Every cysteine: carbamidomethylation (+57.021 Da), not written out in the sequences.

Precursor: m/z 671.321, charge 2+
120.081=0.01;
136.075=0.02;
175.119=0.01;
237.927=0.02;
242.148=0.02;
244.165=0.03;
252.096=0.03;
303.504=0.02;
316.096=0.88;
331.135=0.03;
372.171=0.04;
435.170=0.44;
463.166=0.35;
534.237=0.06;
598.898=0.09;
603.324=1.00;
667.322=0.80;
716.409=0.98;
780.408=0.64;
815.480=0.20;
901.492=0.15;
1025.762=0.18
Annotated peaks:
y(1) 175.119
y(5) 667.322
y(6) 780.408
b(3) 316.096
b(4) 463.166
y(5)-CH4SO 603.324
y(6)-CH4SO 716.409
y(7)-CH4SO 815.480
b(3)-CH4SO 252.096
a(4) 435.170
imm F 120.081
Suggested sequence: (-17.03)-QGM(+15.99)FVLPFM(+15.99)TR (prob. 99%)
Mods: cyclisation to pyroglutamate on the N-terminus, oxidation on M3 and oxidation on M9; Molecular formula: C61H92N14O16S2; Calculated mass: 1340.6257 Da; Explained intensity: 89%; Organism: Chlamydomonas reinhardtii; Neutral mass: 1340.627 Da; Order taken from the database: Q1-M3, P7-T10

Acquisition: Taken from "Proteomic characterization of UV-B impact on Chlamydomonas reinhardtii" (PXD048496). Species of origin: Chlamydomonas reinhardtii. Conditions of this sample: material: cells, membrane-enriched pellet; treatment: UV-B; time: 16 h; medium: High Salt Medium. The protease here was trypsin. What were the spectra measured on? Q Exactive HF.